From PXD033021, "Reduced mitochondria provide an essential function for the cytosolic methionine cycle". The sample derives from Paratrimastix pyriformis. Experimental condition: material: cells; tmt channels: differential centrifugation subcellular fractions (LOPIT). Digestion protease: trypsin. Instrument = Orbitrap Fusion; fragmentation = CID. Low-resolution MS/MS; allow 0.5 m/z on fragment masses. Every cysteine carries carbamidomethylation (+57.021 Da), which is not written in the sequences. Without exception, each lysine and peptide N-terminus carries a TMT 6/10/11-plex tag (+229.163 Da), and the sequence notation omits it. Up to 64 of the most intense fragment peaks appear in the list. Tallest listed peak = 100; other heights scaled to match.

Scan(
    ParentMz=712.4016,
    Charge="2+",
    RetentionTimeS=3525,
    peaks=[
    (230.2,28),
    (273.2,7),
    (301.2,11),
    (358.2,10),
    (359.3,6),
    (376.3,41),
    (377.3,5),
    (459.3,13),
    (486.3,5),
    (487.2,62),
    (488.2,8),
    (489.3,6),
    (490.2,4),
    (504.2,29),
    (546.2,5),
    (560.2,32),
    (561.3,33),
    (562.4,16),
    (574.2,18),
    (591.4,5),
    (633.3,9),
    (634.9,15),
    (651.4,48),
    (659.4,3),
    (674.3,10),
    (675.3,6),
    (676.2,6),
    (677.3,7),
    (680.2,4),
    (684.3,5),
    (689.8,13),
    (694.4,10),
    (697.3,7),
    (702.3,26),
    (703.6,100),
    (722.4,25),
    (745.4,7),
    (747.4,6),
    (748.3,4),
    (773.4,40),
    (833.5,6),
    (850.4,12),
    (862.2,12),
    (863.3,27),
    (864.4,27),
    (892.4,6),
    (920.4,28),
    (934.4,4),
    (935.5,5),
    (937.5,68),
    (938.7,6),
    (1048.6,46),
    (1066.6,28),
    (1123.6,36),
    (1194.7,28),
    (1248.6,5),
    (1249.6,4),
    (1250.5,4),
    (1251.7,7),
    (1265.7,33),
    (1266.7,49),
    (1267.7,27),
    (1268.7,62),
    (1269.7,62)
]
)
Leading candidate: AGESQAFQK, probability 99%
Molecular formula: C57[13C]8H104N14[15N]2O19 | Monoisotopic mass: 1422.7873 Da | Error: +1.0 ppm | Share of listed intensity explained: 55% | Observed mass: 1422.789 Da | Order not shown by the fragments: none
Fragment ions: {"y1": 376.3, "y2": 504.2, "y3": 651.4, "y4": 722.4, "y5": 850.4, "y6": 937.5, "y7": 1066.6, "y8": 1123.6, "b1": 301.2, "b2": 358.2, "b3": 487.2, "b4": 574.2, "b5": 702.3, "b6": 773.4, "b7": 920.4, "b8": 1048.6, "y2-H2O": 486.3, "y3-H2O": 633.3, "y5-NH3": 833.5, "b5-H2O": 684.3, "a1": 273.2, "a3": 459.3, "a4": 546.2, "a5": 674.3, "a6": 745.4, "a7": 892.4, "precursor-H2O²⁺": 703.6, "y1+i": 377.3, "b3+i": 488.2}